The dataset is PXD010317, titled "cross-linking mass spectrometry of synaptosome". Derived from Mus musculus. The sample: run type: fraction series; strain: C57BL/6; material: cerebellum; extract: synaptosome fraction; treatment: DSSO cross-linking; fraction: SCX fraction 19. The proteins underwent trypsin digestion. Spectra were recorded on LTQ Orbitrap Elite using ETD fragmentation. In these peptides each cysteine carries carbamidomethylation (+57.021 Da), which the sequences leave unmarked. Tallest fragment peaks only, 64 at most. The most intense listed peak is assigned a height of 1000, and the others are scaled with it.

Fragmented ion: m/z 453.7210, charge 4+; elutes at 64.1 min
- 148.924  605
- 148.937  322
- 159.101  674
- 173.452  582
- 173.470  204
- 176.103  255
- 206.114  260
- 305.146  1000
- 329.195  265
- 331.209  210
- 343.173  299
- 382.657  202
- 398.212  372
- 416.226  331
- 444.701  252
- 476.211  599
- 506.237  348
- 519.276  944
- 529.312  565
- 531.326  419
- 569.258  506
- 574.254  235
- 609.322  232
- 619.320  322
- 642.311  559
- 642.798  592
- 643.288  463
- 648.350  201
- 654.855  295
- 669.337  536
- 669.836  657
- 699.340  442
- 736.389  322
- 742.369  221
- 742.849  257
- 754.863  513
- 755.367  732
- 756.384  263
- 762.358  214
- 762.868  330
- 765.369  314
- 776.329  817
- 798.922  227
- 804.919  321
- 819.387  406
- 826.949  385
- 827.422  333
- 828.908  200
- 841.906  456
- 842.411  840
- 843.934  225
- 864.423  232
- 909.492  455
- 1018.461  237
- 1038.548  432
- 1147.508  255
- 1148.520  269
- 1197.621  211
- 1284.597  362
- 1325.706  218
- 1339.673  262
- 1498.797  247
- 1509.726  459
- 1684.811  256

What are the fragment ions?
329.195 (z3+ +TPK), 416.226 (z4+ +S), 529.312 (z5+ +L), 398.212 (z7++ +EH), 519.276 (z9++ +EL), 669.337 (z11++ +HY), 754.863 (z13++ +NG), 819.387 (z14++ +E), 176.103 (c2+ +AS), 305.146 (c3+ +E), 476.211 (c5+ +NG), 776.329 (c7+ +HY), 1018.461 (c9+ +EL), 1147.508 (c10+ +E), 574.254 (c10++), 742.849 (c13++ +HLS), 841.906 (c15++ +TP), 1038.548 (z9+H+), 669.836 (z11++ isotope), 755.367 (z13++ isotope), 842.411 (c15++ isotope), 1148.520 (c10+ isotope)

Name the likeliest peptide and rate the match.
ASENGHYELEHLSTPK
Probability correct: 99%
Alternatives: none close